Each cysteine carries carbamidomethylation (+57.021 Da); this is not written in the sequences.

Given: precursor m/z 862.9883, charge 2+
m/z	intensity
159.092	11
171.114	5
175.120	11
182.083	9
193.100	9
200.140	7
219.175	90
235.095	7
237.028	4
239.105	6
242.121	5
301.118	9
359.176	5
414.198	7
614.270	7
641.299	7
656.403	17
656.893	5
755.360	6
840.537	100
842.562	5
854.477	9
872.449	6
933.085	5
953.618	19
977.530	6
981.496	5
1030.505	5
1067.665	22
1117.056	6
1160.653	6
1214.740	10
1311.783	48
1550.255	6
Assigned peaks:
171.114 b(2)
175.120 y(1)
301.118 internal GEN
359.176 internal NPF
414.198 b(4)
641.299 b(6)-NH3
656.403 y(11)^2
840.537 y(7)
854.477 p-NH3^2
953.618 y(8)
1067.665 y(9)
1214.740 y(10)
1311.783 y(11)
Interpretation: IGENPFNLPLQTLIR
Confidence: confident
PTMs: none; Mass error: -0.0 ppm; Backbone bonds with an ion: 7 of 14; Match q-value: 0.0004; Measured neutral mass: 1723.962 Da; Order not shown by the fragments: I1-G2, E3-N4, P9-I14

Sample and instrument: Taxonomy: Homo sapiens. Sample conditions: material: laser-microdissected glomeruli (FFPE kidney biopsy); clinical group: C3 glomerulonephritis. The peptides come from proteins digested with trypsin.